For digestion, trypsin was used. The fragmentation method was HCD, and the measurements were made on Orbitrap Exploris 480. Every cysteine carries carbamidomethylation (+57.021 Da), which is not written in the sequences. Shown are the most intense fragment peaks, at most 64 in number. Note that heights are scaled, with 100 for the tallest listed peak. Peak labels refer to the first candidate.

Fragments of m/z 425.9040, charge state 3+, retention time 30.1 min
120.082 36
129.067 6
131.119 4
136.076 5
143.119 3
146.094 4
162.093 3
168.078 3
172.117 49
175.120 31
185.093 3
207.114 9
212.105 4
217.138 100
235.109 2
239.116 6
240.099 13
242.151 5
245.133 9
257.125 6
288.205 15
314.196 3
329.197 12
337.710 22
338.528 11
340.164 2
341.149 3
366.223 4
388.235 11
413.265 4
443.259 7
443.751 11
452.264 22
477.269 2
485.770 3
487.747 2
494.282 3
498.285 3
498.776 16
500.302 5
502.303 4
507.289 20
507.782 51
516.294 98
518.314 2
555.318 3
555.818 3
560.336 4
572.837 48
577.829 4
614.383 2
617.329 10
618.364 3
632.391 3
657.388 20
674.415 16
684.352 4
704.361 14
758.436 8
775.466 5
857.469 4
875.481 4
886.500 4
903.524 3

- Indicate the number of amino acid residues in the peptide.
  A total of 10 residues.

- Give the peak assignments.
  y1	175.120
y5	674.415
y5++	337.710
y6	775.466
y6++	388.235
y7	903.524
y7++	452.264
y8++	516.294
y9++	572.837
b2	245.133
y2-NH3	314.196
y3-NH3	413.265
y4-NH3	560.336
y5-NH3	657.388
y5-NH3++	329.197
y6-NH3	758.436
y7-NH3	886.500
y7-H2O++	443.259
y7-NH3++	443.751
y8-H2O++	507.289
y8-NH3++	507.782
a2	217.138
internal IQ	242.151
internal QQ	257.125
internal PFVR	500.302
immonium F	120.082

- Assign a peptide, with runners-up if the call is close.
  1) MIQQTPFVRR [99%]